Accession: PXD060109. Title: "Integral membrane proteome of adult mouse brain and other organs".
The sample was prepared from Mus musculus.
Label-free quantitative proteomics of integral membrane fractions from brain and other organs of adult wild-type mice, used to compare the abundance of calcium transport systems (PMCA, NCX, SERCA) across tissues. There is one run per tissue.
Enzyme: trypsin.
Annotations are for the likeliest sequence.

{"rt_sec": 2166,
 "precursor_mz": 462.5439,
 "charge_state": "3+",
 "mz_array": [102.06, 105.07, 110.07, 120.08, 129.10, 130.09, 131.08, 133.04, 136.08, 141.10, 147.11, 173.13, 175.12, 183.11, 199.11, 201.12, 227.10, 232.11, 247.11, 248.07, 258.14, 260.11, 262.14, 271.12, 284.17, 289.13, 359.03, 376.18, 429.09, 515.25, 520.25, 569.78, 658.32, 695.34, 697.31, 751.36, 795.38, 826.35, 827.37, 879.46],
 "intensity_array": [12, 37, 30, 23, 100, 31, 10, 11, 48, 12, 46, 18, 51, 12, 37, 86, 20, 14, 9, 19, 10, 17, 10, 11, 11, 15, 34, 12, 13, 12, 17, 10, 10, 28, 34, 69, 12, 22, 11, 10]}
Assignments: 147.11 y1; 751.36 y7; 376.18 y7(2+); 879.46 y8; 520.25 y9(2+); 569.78 y10(2+); 248.07 b2; 129.10 y1-H2O; 130.09 y1-NH3; 258.14 y2-H2O; 102.06 Imm-E; 120.08 Imm-F; 133.04 Imm-C(cam)
Best match: SC(cam)VC(cam)KPGFSSEK - 0.90
Modified residues: carbamidomethylation on C2 and carbamidomethylation on C4
Monoisotopic mass: 1384.6115 Da
Error: -1.2 ppm
Bonds covered: 5 of 11
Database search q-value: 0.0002
Protein's organism: Mus musculus
Observed mass: 1384.610 Da